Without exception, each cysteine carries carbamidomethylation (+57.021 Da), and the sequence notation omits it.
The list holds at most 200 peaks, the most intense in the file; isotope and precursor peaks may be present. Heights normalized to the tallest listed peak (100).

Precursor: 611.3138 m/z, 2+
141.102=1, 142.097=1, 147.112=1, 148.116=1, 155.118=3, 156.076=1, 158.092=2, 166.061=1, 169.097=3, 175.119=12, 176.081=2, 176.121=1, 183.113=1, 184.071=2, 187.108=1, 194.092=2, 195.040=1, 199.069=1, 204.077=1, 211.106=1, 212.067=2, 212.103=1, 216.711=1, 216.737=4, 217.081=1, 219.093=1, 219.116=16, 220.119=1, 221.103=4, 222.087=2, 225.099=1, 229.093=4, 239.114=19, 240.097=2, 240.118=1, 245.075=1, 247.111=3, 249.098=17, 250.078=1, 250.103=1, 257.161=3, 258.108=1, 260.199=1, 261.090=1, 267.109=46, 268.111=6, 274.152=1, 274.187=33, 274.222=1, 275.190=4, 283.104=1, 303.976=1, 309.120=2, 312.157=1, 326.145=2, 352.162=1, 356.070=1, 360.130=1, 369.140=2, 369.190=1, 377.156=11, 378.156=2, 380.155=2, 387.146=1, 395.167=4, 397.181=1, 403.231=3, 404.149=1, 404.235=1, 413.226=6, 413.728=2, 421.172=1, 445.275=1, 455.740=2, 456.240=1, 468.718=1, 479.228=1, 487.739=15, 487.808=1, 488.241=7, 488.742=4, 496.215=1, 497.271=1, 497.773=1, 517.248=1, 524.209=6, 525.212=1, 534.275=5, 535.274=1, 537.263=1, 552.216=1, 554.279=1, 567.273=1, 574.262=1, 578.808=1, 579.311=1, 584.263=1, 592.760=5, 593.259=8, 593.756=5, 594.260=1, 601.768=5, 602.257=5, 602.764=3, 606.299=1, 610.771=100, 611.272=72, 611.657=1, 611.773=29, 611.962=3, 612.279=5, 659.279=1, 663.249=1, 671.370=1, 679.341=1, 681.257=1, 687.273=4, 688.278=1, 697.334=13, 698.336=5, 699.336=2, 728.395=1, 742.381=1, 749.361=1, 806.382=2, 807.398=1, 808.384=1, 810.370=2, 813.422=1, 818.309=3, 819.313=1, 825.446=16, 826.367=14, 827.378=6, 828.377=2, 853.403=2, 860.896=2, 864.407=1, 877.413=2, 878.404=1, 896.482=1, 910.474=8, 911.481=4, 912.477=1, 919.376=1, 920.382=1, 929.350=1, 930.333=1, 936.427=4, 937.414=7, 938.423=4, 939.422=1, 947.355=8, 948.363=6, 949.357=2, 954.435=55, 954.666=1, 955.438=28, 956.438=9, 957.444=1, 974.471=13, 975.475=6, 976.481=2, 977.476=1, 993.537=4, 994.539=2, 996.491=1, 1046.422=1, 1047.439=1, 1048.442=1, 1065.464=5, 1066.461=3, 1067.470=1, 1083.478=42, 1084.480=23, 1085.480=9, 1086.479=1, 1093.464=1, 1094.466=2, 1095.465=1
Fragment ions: 147.112: y(1) +K; 260.199: y(2) +L; 445.275: y(4) +GQ; 671.370: y(6) +PE; 728.395: y(7) +G; 825.446: y(8) +P; 413.226: y(8)^2; 896.482: y(9) +A; 993.537: y(10) +P; 497.271: y(10)^2; 229.093: b(2) +NN; 326.145: b(3) +P; 397.181: b(4) +A; 212.067: b(2)-NH3; 309.120: b(3)-NH3; 380.155: b(4)-NH3; 369.190: a(4); 413.728: y(8)^2 isotope; 497.773: y(10)^2 isotope; 994.539: y(10) isotope
Peptide: NNPAPGPEGQLK
Conf.: fairly high, 90%
Not ruled out: none
Matched intensity: 6%
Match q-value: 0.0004
Precursor neutral mass: 1220.613 Da

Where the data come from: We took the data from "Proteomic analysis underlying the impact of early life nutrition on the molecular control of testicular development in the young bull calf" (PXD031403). Sampled organism(s): Bos taurus. Sample details: material: testes parenchyma. The digesting enzyme was trypsin. Mass spectrometer: Q Exactive. Fragmentation method: HCD.